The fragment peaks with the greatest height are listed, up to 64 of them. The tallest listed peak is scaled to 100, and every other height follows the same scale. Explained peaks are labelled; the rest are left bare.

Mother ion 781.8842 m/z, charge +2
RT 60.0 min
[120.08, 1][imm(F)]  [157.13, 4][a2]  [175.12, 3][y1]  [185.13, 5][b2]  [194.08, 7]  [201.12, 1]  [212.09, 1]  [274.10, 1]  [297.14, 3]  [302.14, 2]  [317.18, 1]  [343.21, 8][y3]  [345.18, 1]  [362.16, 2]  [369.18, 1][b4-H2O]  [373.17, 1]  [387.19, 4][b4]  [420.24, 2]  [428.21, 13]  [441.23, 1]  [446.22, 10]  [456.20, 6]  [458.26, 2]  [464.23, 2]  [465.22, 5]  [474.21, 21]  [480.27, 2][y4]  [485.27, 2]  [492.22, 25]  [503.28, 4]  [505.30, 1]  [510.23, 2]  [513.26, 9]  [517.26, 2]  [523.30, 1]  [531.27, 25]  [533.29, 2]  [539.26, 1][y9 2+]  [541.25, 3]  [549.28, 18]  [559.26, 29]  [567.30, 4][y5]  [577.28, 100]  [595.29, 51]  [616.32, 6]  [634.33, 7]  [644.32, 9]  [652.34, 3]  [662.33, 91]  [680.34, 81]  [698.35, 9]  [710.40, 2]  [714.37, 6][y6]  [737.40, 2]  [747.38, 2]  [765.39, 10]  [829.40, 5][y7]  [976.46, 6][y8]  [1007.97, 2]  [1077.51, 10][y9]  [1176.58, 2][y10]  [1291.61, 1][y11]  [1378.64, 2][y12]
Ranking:
* LASN[Deamidated]VTFN[Deamidated]FSHPAR - probable, 90%
PTMs: deamidation on N4 and deamidation on N8
Formula: C70H103N19O22
Theoretical neutral mass: 1561.7525 Da
Mass error: +0.9 ppm
Explained intensity: 10%
Backbone bonds with an ion: 11 of 13

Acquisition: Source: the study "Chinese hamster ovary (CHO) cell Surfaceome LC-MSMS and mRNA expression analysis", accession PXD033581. Origin (species): Cricetulus griseus. The study characterises the cell surface proteome (surfaceome) of Chinese hamster ovary (CHO) production cells by cell surface capture of N-glycoproteins, combined with mRNA expression data, to find growth and survival signaling receptors and ligands. It is a descriptive inventory without experimental groups. Experimental condition: strain: CHO cells; material: cells; extract: cell surface capture N-glycopeptides (biotin hydrazide, streptavidin, PNGaseF release). Proteolysis: trypsin. Spectra from Q Exactive HF-X.